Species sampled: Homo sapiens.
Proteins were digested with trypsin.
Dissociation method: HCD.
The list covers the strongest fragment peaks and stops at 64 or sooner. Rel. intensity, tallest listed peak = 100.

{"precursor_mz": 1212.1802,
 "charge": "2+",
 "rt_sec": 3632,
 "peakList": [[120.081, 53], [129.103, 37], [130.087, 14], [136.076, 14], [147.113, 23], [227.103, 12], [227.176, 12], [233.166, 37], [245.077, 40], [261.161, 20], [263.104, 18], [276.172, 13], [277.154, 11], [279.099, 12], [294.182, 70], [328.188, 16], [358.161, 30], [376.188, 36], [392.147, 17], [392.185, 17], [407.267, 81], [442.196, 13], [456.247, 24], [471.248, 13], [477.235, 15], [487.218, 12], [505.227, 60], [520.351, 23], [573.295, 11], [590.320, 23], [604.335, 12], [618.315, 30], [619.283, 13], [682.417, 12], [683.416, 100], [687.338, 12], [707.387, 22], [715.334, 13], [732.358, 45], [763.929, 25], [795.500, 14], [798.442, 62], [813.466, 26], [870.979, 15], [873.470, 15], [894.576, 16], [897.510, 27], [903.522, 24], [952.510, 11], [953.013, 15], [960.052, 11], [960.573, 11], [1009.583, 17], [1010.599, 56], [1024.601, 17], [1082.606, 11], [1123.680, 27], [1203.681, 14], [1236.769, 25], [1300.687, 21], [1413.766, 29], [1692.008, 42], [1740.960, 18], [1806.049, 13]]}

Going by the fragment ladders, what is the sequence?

Precursor m/z 1212.1802 at 2+ works out to 2422.346 Da neutral mass.

Stepping through the y ions from the C-terminus, beginning from water plus a proton (19.018):
y1 147.113: +128.095 = K
y2 294.182: +147.069 = F
y3 407.267: +113.085 = L/I
y4 520.351: +113.084 = L/I
y5 683.416: +163.065 = Y
y6 798.442: +115.026 = D
y7 897.510: +99.068 = V
y8 1010.599: +113.089 = L/I
y9 1123.680: +113.081 = L/I
y10 1236.769: +113.089 = L/I
y 1692.008: +455.239 = residues not identified by this step
y 1806.049: +114.041 = N
From the final y ion to the full peptide (MH+): 617.30 = residues not identified by this step

b fragments, read from the N-terminus, starting with one proton (1.007):
b2 261.161: +260.154 = possibly F + L/I
b3 376.188: +115.027 = D
b4 505.227: +129.039 = E
b5 618.315: +113.088 = L/I
b6 732.358: +114.043 = N
b 1300.687: +568.329 = residues not identified by this step
b 1413.766: +113.079 = L/I
b 1740.960: +327.194 = residues not identified by this step

These steps get as far as [260.154]DELN[455.239]LLLVDYLLFK, leaving the gaps open. Read L as L or I.

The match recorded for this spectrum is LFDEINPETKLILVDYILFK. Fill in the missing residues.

260.154 Da is LF, whose residues add up to 260.152.
455.239 Da is PETK, whose residues add up to 455.238.
Total: 2422.340 Da calculated, 2422.346 Da from the precursor.

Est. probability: 99%
Interpreted peaks:
m/z 120.081: imm. F
m/z 129.103: y1-H2O
m/z 130.087: y1-NH3
m/z 136.076: imm. Y
m/z 147.113: y1
m/z 227.103: int PE
m/z 227.176: int LI
m/z 233.166: a2
m/z 245.077: int DE
m/z 261.161: b2
m/z 263.104: int FD
m/z 276.172: y2-H2O
m/z 277.154: y2-NH3
m/z 279.099: int DY
m/z 294.182: y2
m/z 328.188: int LVD
m/z 358.161: int DEI
m/z 376.188: b3
m/z 392.147: int FDE
m/z 392.185: int DYI
m/z 407.267: y3
m/z 442.196: int NPET
m/z 456.247: int PETK
m/z 477.235: a4
m/z 487.218: b4-H2O
m/z 505.227: b4
m/z 520.351: y4
m/z 590.320: a5
m/z 618.315: b5
m/z 682.417: int PETKLI
m/z 683.416: y5
m/z 707.387: b12^2
m/z 715.334: b6-NH3
m/z 732.358: b6
m/z 763.929: b13^2
m/z 798.442: y6
m/z 813.466: b14^2
m/z 870.979: b15^2
m/z 897.510: y7
m/z 903.522: y15^2
m/z 952.510: b16^2
m/z 953.013: b16^2 13C
m/z 1010.599: y8
m/z 1123.680: y9
m/z 1236.769: y10
m/z 1300.687: b11
m/z 1413.766: b12
m/z 1692.008: y14
m/z 1740.960: b15
m/z 1806.049: y15